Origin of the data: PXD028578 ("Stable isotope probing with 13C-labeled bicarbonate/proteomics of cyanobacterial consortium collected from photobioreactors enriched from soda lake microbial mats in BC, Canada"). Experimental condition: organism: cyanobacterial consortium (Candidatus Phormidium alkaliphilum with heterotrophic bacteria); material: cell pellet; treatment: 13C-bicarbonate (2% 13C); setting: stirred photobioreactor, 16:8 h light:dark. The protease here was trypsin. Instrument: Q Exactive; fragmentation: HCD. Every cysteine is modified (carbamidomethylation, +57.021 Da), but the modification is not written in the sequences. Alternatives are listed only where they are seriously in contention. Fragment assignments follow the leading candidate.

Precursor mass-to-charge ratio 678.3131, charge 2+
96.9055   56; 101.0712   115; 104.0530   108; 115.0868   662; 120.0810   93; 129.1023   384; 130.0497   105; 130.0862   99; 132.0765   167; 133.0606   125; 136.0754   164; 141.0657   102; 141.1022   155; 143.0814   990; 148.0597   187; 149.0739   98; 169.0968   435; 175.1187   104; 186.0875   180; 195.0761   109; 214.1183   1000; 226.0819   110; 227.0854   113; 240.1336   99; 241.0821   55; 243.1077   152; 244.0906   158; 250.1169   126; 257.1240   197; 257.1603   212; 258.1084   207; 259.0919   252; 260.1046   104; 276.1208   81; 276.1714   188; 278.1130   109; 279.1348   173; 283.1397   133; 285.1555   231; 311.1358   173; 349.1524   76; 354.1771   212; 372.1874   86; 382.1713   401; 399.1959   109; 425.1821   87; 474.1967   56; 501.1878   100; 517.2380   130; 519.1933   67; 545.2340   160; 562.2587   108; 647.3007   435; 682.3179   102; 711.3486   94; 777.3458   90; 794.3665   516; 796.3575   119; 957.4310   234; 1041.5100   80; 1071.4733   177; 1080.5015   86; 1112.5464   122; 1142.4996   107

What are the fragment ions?
148.06 y1 +E, 276.12 y2 +Q, 647.30 y5 +KQD, 794.37 y6 +F, 957.43 y7 +Y, 1071.47 y8 +N, 1142.50 y9 +A, 143.08 b2 +AA, 214.12 b3 +A, 285.16 b4 +A, 399.20 b5 +N, 562.26 b6 +Y, 1080.50 b10, 130.05 y1-H2O, 258.11 y2-H2O, 259.09 y2-NH3, 501.19 y4-H2O, 777.35 y6-NH3, 382.17 b5-NH3, 545.23 b6-NH3, 115.09 a2, 257.16 a4, 186.09 internal AN, 244.09 internal QD, 250.12 internal NY-CO, 257.12 internal AAN, 276.17 internal FK, 278.11 internal NY, 311.14 internal YF, 349.15 internal ANY, 372.19 internal KQD, 425.18 internal NYF, 101.07 immonium Q, 120.08 immonium F, 136.08 immonium Y

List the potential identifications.
AAAANYFKQDQE (confidence 99%)